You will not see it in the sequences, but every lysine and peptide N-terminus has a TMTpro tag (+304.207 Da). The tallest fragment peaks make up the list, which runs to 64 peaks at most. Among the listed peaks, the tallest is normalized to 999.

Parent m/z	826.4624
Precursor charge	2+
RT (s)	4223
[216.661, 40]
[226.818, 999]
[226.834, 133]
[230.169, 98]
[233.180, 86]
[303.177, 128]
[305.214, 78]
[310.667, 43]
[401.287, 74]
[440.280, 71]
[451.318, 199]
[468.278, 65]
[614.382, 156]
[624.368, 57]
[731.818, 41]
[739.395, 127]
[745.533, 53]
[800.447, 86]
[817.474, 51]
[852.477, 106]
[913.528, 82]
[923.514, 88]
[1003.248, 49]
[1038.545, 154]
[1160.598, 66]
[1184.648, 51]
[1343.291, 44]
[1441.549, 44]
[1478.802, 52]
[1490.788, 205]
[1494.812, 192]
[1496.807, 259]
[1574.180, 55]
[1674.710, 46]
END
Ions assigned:
* 451.318 = y1
* 614.382 = y2
* 800.447 = y4
* 913.528 = y5
* 1184.648 = y8
* 468.278 = b1
* 624.368 = b3
* 739.395 = b4
* 852.477 = b5
* 923.514 = b6
* 1038.545 = b7
* 440.280 = a1
* 305.214 = cleaved tag
Peptide call: YGVDLADYK (prob. 99%)
Monoisotopic mass: 1650.9114 Da | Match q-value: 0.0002 | Precursor neutral mass: 1650.910 Da

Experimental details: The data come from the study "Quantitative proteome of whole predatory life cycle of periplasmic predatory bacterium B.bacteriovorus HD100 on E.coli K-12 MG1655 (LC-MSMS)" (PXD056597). Species of origin: Bdellovibrio bacteriovorus HD100. Recorded for this sample: strain: HD100 and K-12 MG1655; material: cell pellet; genotype: wild type; medium: Ca/HEPES buffer. Digestion: trypsin. Instrument | Orbitrap Fusion Lumos.